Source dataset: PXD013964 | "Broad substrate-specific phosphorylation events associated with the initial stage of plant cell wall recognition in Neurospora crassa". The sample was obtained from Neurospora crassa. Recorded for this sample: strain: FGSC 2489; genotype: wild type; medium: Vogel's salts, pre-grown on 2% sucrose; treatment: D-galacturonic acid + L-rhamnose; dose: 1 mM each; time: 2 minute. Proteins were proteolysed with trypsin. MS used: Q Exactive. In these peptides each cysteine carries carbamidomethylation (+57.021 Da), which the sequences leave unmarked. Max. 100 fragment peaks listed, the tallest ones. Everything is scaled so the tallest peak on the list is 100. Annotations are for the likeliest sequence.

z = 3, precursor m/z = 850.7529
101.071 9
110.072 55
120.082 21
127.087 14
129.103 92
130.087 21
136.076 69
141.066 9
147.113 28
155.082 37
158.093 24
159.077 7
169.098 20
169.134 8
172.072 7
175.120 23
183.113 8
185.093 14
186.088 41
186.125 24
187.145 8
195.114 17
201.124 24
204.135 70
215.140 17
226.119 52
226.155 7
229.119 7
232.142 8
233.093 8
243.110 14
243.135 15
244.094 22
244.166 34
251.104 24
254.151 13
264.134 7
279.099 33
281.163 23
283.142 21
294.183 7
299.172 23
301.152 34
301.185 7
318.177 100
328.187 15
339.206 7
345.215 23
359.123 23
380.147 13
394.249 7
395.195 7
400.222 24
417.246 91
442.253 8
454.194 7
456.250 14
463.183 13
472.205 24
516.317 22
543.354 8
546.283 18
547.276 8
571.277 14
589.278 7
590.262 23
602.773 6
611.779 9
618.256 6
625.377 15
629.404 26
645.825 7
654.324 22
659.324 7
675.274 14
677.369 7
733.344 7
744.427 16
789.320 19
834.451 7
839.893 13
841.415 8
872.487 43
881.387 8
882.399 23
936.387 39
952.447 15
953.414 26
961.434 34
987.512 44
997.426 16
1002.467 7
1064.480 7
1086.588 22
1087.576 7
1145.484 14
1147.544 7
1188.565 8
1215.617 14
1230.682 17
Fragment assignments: 147.113 is y1 +K; 204.135 is y2 +G; 318.177 is y3 +N; 417.246 is y4 +V; 516.317 is y5 +V; 629.404 is y6 +L; 744.427 is y7 +D; 872.487 is y9 +GA; 987.512 is y10 +D; 1086.588 is y11 +V; 1215.617 is y12 +E; 279.099 is b2 +YD; 380.147 is b3 +T; 618.256 is b5 +TH; 675.274 is b6 +G; 789.320 is b7 +N; 936.387 is b8 +F; 1064.480 is b9 +K; 611.779 is b11++ +GT; 839.893 is b15++; 961.434 is b18++ +GAD; 129.103 is y1-H2O; 130.087 is y1-NH3; 186.125 is y2-H2O; 301.152 is y3-NH3; 400.222 is y4-NH3; 463.183 is b4-H2O; 602.773 is b11-H2O++; 659.324 is b12-H2O++; 251.104 is a2; 590.262 is a5; 141.066 is int(GT-H2O); 159.077 is int(GT); 172.072 is int(GN); 187.145 is int(TI-CO); 201.124 is int(EV-CO); 215.140 is int(TI); 229.119 is int(EV); 243.135 is int(IE); 244.094 is int(DGA); 328.187 is int(DLV); 359.123 is int(DGAD); 110.072 is immonium H; 120.082 is immonium F; 136.076 is immonium Y
Possible peptides:
1. YDTTHGNFKGTIEVDGADLVVNGK, 0.99
Modifications: none
Theoretical neutral mass: 2549.2398 Da
Matched intensity: 60%
Bonds covered: 19 of 23
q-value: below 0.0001
Protein match: Glyceraldehyde-3-phosphate dehydrogenase (gpd-1, P54118)
Species: Neurospora crassa
Measured neutral mass: 2549.237 Da
Stretches of unproven order: Y1-D2, T4-H5, G10-T11, G16-A17